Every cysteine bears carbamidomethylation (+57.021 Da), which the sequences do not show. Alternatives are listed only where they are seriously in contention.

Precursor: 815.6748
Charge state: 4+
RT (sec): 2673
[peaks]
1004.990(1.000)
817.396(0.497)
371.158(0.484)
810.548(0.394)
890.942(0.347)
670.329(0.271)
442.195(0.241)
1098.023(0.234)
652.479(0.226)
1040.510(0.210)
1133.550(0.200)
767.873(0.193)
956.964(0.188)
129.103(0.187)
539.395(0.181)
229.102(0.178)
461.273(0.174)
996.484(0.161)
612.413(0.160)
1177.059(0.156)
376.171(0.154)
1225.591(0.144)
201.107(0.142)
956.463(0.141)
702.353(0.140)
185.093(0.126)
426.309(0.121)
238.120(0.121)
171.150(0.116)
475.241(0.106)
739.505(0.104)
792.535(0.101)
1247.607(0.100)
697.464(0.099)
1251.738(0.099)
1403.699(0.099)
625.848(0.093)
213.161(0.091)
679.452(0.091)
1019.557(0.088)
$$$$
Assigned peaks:
461.273 y4
1247.607 y10
1403.699 y12
702.353 y12++
767.873 y13++
890.942 y15++
956.463 y16++
1004.990 y17++
670.329 y17+++
1040.510 y18++
1098.023 y19++
1177.059 y21++
1225.591 y22++
129.103 y1-H2O
996.484 y17-NH3++
185.093 int. PS
201.107 int. PM-CO
213.161 int. VI
229.102 int. PM
371.158 int. PSAD
376.171 int. PMF
442.195 int. PSADA
475.241 int. PMFV
956.964 y16++ isotope
Top hit: (ac)-KRVIISAPSADAPMFVMGVNHEKYDNSLK
Confidence: probable, 90%
Other contenders: none
Monoisotopic mass: 3258.6529 Da
Organism: Homo sapiens
Residues whose order the peaks leave open: K1-A7, S9-A10, F15-V16, G18-V19, N20-D25, N26-K29

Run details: The origin of the sample is Homo sapiens. Precursor fragmentation: HCD.